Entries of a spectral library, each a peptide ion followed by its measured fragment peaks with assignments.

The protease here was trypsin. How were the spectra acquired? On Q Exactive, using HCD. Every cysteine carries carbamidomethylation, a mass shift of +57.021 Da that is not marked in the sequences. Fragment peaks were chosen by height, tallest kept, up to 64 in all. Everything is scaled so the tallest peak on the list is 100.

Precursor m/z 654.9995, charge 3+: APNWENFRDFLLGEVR
136.076	31	?
141.102	19	a2
147.113	11	?
157.134	6	?
159.091	30	immonium W
167.081	13	?
169.097	14	b2
175.119	35	y1
183.113	11	?
186.124	8	?
197.128	12	?
199.180	8	?
201.087	7	?
201.123	22	EV-28 internal
212.103	29	PN internal
215.139	12	?
217.082	13	?
228.134	9	?
229.118	16	EV internal
234.124	6	?
244.108	6	?
257.161	8	y2-17
272.172	29	?
273.135	9	NW-28 internal
274.187	50	y2
283.141	6	b3
301.129	8	NW internal
327.130	8	?
331.130	10	?
344.144	10	?
409.230	14	?
441.172	12	?
460.251	24	y4
477.230	10	?
554.256	7	?
572.293	11	?
573.336	21	y5
576.298	14	?
591.272	11	?
625.978	7	?
626.346	8	y10^2+
631.317	8	y15^3+
631.654	18	?
647.812	13	?
675.367	10	?
683.367	25	y11^2+
704.354	8	?
709.353	15	?
741.367	7	?
747.888	35	y12^2+
812.390	8	?
833.492	13	y7
838.396	9	?
840.928	65	y13^2+
879.388	9	?
889.441	11	y14-17^2+
889.938	16	y14-17^2+ iso1
897.949	76	y14^2+
898.451	100	y14^2+ iso1
903.440	9	?
946.477	8	y15^2+
948.513	6	y8
1181.531	9	?
1294.614	7	?
Posterior probability: 99%